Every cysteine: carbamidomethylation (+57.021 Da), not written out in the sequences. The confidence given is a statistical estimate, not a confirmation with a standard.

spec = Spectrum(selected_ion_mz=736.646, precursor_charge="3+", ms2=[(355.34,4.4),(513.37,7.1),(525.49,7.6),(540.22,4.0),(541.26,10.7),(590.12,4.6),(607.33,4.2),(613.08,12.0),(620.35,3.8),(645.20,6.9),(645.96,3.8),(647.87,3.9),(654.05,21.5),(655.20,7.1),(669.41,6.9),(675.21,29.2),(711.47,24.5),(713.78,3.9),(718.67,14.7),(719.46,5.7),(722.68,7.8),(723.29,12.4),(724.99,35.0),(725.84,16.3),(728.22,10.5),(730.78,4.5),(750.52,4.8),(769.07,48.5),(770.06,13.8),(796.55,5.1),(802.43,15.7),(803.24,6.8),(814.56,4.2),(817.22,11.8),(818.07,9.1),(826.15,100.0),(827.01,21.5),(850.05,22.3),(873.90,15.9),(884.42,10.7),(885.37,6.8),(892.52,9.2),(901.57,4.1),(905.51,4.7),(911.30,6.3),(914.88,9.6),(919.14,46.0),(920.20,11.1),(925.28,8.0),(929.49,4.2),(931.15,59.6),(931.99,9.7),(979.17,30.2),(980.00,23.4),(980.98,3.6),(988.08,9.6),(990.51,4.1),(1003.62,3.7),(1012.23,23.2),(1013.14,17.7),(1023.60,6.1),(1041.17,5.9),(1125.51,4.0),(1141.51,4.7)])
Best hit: QGWWNDDQENEWKEESK [99%]
Theoretical neutral mass: 2206.9192 Da | Explained intensity: 46% | Bonds covered: 9 of 16 | Observed mass: 2206.916 Da
Assignments:
y8 2+ 525.49
b4-H2O 540.22
b4-NH3 541.26
y14 3+ 613.08
y5 620.35
y10 2+ 654.05
y15 3+ 675.21
y11 2+ 711.47
y12 2+ 769.07
y13 2+ 826.15
b13-H2O 2+ 850.05
b7-H2O 884.42
y14 2+ 919.14
b15-H2O 2+ 979.17
b15 2+ 988.08
y15 2+ 1012.23
b9-H2O 1141.51

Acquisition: Sample source (organism): Magallana gigas. Experimental condition: material: gill mitochondria; extract: phosphoprotein-enriched mitochondrial proteins. Cleavage enzyme: trypsin. The fragment scans are low resolution (about ±0.5 m/z).